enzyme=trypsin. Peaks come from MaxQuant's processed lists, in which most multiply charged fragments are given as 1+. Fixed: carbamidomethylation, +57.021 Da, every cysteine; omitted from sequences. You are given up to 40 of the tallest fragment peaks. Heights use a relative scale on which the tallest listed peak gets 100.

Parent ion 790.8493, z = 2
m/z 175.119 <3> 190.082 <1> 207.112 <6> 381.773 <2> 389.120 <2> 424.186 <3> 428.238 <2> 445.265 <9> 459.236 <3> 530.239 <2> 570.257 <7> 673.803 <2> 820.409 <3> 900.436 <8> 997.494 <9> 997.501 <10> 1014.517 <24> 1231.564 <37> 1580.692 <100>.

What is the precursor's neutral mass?
It comes to 1579.684 Da, via (m/z − 1.00728) × 2.

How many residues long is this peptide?
Its length is 13 residues.

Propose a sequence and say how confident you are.
AYDGCPPPYDNRR
Confidence: almost certain

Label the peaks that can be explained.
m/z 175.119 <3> [y1] 190.082 <1> [unassigned] 207.112 <6> [a2] 381.773 <2> [unassigned] 389.120 <2> [unassigned] 424.186 <3> [unassigned] 428.238 <2> [y3-NH3] 445.265 <9> [y3] 459.236 <3> [y7++] 530.239 <2> [unassigned] 570.257 <7> [internal-PPPYD] 673.803 <2> [y11++] 820.409 <3> [y6] 900.436 <8> [y7-NH3] 997.494 <9> [y8-NH3] 997.501 <10> [unassigned] 1014.517 <24> [y8] 1231.564 <37> [y10] 1580.692 <100> [precursor].

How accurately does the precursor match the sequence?
The error is +0.2 ppm relative to the theoretical m/z of 790.8492.

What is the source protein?
Large ribosomal subunit protein uL13 (RpL13A, Q962U0, Spodoptera frugiperda), residues 106 to 118; it is shared, with other genes numbering 1.

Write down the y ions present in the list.
y1, y3, y6, y7, y8, y10 and y11.

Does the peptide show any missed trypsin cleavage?
1 found, after R12.